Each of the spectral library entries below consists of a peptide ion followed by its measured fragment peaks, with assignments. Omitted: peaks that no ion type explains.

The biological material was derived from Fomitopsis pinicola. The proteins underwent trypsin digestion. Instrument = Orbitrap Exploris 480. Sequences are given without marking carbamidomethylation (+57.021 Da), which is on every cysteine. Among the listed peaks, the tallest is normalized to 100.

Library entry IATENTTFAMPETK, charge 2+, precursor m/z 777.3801
157.134/23% <a2>
185.128/29% <b2>
203.104/13% <internal-TT>
231.098/16% <internal-TE>
248.160/28% <y2>
474.257/100% <y4>
605.300/19% <y5>
823.408/19% <y7>
924.447/22% <y8>
1025.485/13% <y9>
1139.545/25% <y10>
Posterior probability: 99%